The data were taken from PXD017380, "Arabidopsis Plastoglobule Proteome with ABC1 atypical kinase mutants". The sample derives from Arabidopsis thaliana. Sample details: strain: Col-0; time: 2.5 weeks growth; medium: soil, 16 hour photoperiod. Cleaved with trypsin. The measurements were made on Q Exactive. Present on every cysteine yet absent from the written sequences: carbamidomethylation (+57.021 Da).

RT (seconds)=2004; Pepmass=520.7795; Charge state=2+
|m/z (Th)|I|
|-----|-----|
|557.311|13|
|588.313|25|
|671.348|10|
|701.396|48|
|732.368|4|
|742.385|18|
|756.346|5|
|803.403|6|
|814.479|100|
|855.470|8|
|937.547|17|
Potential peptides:
1) NALANPIDGR	90%
Modifications: none
Chemical formula: C43H73N15O15
Calculated mass: 1039.5411 Da
Share of listed intensity explained: 19%
Bond coverage: 4 of 9
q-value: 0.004
Protein match: ATP synthase subunit alpha, chloroplastic (atpA, P56757)
Taxon: Arabidopsis thaliana
Precursor neutral mass: 1039.544 Da
Order taken from the database: N1-A2, P6-R10
What each peak is: y5 (557.31) | y6 (671.35) | y7 (742.39) | y8 (855.47)